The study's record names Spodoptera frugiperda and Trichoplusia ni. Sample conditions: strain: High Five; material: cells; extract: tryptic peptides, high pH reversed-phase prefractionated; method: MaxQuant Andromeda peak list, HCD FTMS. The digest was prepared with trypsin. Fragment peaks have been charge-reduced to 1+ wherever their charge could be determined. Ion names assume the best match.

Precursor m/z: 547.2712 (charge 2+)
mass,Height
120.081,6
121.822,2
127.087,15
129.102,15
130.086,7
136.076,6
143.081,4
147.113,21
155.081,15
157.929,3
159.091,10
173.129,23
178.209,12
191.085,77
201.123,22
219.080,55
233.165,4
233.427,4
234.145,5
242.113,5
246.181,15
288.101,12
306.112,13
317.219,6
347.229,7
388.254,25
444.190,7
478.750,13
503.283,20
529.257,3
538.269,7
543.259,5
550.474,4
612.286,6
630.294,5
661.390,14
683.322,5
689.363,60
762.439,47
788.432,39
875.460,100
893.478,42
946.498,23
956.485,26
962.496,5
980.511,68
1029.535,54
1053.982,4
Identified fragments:
147.113	y1
246.181	y2
317.219	y3
388.254	y4
503.283	y5
689.363	y6
788.432	y7
875.460	y8
946.498	y9
219.080	b2
306.112	b3
129.102	y1-H2O
130.086	y1-NH3
155.081	b2-CH4SO
242.113	b3-CH4SO
288.101	b3-H2O
191.085	a2
538.269	precursor-H2O(2+)
143.081	internal-AA
444.190	internal-WDAA
159.091	imm(W)
Candidate peptides:
* M[Oxidation]ASVWDAAVK 99%
PTMs: oxidation on M1; Formula: C48H76N12O15S; Theoretical neutral mass: 1092.5274 Da; Precursor error: +0.4 ppm; Share of listed intensity explained: 57%; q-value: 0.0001; Precursor neutral mass: 1092.528 Da; Residues the ladder does not order: none